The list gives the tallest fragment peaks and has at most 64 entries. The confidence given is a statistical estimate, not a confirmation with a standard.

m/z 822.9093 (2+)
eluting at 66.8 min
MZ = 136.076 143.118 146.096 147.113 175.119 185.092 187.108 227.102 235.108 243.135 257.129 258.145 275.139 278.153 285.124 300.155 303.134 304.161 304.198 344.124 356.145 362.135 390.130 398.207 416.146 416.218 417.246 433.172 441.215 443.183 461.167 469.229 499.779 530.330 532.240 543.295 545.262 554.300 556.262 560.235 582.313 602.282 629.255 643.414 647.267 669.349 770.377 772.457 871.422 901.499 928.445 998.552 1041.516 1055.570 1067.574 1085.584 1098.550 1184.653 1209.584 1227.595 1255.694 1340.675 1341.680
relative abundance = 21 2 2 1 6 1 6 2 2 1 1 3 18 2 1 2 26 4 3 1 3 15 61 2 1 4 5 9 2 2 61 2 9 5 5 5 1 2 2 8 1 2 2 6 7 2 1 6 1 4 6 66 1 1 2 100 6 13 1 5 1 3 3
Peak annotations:
136.076 → imm(Y)
175.119 → y1
185.092 → int. SP
187.108 → int. VS
227.102 → int. PE
235.108 → int. YA
243.135 → int. EL
258.145 → int. AVS
304.161 → y2
356.145 → int. PEE
362.135 → a3
390.130 → b3
417.246 → y3
433.172 → a4
461.167 → b4
469.229 → int. PEEL
499.779 → y8^2
530.330 → y4
532.240 → a5
543.295 → y9^2
560.235 → b5
582.313 → int. PEELL
629.255 → b6-H2O
643.414 → y5
647.267 → b6
772.457 → y6
901.499 → y7
998.552 → y8
1067.574 → y9-H2O
1085.584 → y9
1184.653 → y10
1255.694 → y11
Rank 1: [Gln->pyro-Glu]-QDYAVSPEELLLER, very strong, 99%
PTMs: cyclisation to pyroglutamate on the N-terminus
Error: -0.1 ppm
Cleavages seen: 11 of 13
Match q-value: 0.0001
Protein match: Catalase-peroxidase (katG, P73911)
Position in protein: 613-626
Species: Synechocystis sp.
Neutral mass: 1643.804 Da
Residues the ladder does not order: Q1-Y3

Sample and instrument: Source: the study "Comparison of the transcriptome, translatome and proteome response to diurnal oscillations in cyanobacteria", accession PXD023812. Derived from Synechocystis sp. PCC 6803 substr. GT-I. Recorded for this sample: strain: PCC 6803 substrain GT-I; material: cells; medium: BG-11; setting: turbidostat photobioreactor, artificial day-night light regime, 7% CO2. Digest: trypsin. Setup: Q Exactive HF, HCD.